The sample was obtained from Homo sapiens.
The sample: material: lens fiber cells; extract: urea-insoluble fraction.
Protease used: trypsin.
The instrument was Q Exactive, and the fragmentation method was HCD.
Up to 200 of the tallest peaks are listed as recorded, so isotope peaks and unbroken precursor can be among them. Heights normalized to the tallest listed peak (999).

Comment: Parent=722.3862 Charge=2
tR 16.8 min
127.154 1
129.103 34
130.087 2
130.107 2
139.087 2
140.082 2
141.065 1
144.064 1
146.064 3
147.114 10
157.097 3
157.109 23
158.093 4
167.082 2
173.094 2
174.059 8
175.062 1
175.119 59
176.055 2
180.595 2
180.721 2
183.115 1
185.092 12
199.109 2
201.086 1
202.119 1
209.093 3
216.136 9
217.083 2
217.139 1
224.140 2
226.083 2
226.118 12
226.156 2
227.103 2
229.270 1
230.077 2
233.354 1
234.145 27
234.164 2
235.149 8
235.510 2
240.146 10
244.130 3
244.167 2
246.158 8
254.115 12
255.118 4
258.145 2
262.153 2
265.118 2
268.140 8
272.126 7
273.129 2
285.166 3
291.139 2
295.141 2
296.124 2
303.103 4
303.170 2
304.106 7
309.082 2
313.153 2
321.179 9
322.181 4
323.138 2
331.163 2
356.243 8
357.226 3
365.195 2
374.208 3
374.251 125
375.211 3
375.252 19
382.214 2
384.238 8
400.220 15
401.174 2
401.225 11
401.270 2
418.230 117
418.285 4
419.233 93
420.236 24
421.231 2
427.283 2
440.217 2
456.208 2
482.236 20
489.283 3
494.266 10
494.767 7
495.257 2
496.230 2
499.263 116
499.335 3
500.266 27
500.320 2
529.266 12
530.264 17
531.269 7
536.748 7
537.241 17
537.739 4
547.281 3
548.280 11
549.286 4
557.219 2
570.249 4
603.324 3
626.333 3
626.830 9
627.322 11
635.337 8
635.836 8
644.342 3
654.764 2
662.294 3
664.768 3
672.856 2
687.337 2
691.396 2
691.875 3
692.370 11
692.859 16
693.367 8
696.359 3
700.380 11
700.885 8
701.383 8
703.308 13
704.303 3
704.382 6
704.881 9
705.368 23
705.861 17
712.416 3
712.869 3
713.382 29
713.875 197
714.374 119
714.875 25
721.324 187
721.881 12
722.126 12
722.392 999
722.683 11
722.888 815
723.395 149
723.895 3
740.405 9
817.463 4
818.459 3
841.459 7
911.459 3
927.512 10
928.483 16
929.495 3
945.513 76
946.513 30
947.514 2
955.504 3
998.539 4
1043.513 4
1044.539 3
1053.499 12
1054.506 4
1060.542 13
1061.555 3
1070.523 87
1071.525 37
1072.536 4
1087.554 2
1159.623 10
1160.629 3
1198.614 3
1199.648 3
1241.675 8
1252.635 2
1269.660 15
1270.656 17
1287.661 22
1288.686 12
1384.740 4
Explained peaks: 157.109 is y1-H2O+, 158.093 is y1-NH3+, 175.119 is y1+, 216.136 is int(DK-CO), 217.139 is int(DK-CO) 13C, 230.077 is int(ND), 244.130 is int(DK), 246.158 is y2+, 268.140 is b2-NH3+, 285.166 is b2+, 356.243 is a3+, 357.226 is y3-NH3+, 374.251 is y3+, 375.252 is y3+ 13C, 384.238 is b3+, 400.220 is y7-H2O++, 421.231 is b7++, 482.236 is b4-NH3+, 489.283 is y4+, 499.263 is b4+, 500.266 is b4+ 13C, 603.324 is y5+, 626.333 is b11-H2O++, 626.830 is b11-NH3++, 627.322 is b5+, 635.337 is b11++, 635.836 is b11++ 13C, 644.342 is y11++, 687.337 is y6-NH3+, 704.382 is y6+, 712.416 is a6+, 713.382 is prec-H2O++, 713.875 is prec-NH3++, 714.374 is prec-NH3++ 13C, 714.875 is prec-NH3++ 13C2, 722.392 is prec++, 722.888 is prec++ 13C, 723.395 is prec++ 13C2, 723.895 is prec++ 13C3, 740.405 is b6+, 817.463 is y7+, 818.459 is y7+ 13C, 841.459 is b7+, 927.512 is y8-H2O+, 928.483 is y8-NH3+, 945.513 is y8+, 946.513 is y8+ 13C, 947.514 is y8+ 13C2, 955.504 is b8+, 1043.513 is y9-NH3+, 1053.499 is b9-NH3+, 1054.506 is b9-NH3+ 13C, 1060.542 is y9+, 1061.555 is y9+ 13C, 1070.523 is b9+, 1071.525 is b9+ 13C, 1072.536 is b9+ 13C2, 1159.623 is y10+, 1160.629 is y10+ 13C, 1198.614 is b10+, 1252.635 is b11-NH3+, 1269.660 is b11+, 1270.656 is y11-NH3+, 1287.661 is y11+
Top candidate: RQVDQLTNDKAR (very high, 99%)
PTMs: none | Cleavages seen: 11 of 11 | Protein: Vimentin (VIM, P08670) | Position in protein: 159-170 | Organism: Homo sapiens | Measured neutral mass: 1442.758 Da | Order taken from the database: none